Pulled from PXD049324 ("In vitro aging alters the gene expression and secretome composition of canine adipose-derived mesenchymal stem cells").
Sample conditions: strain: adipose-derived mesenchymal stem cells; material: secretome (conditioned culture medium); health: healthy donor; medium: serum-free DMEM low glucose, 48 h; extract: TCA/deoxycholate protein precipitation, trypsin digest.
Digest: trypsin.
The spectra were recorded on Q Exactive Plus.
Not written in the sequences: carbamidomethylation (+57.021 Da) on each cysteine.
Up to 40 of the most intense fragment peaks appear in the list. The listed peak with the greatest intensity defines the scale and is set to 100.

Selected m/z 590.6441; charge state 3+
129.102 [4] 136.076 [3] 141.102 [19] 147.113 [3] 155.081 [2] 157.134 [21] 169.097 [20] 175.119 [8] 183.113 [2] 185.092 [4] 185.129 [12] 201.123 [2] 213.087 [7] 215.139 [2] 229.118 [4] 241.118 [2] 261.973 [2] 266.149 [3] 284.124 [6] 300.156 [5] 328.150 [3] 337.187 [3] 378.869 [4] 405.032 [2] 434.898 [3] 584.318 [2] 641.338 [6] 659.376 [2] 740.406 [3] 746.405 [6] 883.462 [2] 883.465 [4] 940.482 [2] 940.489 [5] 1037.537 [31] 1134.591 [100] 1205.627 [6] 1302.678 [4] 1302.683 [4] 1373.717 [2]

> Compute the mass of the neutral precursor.
Neutral mass = 3 × (m/z − 1.00728) = 1768.910 Da.

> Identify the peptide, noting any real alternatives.
ALDPAPAPPGHSEELLR
Probability correct: 99%

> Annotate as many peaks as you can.
y_10 1134.591
y_9 1037.537
a_2 157.134
int PA 169.097
int PA-CO 141.102
b_2 185.129
y_1 175.119
int DP 213.087
y_11 1205.627
y_6 746.405
int DPA 284.124
b_3 300.156
int DP-CO 185.092
int LD 229.118
y_12 1302.678
int PAP 266.149
int PAPA 337.187
y_13 1373.717
y_8 940.482
int PG 155.081
y_7 883.462
int LD-CO 201.123
y_5 659.376